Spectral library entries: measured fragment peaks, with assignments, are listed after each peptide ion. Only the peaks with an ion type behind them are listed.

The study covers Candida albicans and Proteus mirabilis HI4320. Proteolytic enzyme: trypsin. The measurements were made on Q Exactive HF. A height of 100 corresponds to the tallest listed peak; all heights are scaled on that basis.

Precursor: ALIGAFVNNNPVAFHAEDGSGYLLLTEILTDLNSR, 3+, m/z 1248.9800
120.081 : 33 = immonium F
136.076 : 17 = immonium Y
157.133 : 48 = a2
169.134 : 13 = PV-CO internal
171.113 : 19 = IG internal
175.119 : 24 = y1
185.128 : 54 = b2
197.129 : 33 = PV internal
199.181 : 15 = LI-CO internal
215.139 : 11 = LT internal
227.175 : 13 = LI internal
229.093 : 10 = NN internal
242.150 : 35 = IGA internal
262.150 : 17 = y2
268.165 : 39 = PVA internal
276.135 : 28 = GAF internal
343.137 : 10 = NNN internal
355.235 : 20 = b4
356.171 : 14 = AFH internal
375.205 : 19 = GAFV internal
376.193 : 23 = y3
389.219 : 12 = IGAF internal
398.276 : 22 = a5
415.235 : 12 = PVAF internal
426.272 : 12 = b5
489.278 : 100 = y4
545.344 : 10 = a6
573.342 : 16 = b6
604.306 : 31 = y5
705.352 : 66 = y6
818.437 : 61 = y7
931.523 : 45 = y8
1060.564 : 38 = y9
1161.609 : 76 = y10
1274.694 : 58 = y11
1387.783 : 32 = y12
1500.867 : 20 = y13
1865.006 : 16 = y17
Posterior probability: 0.99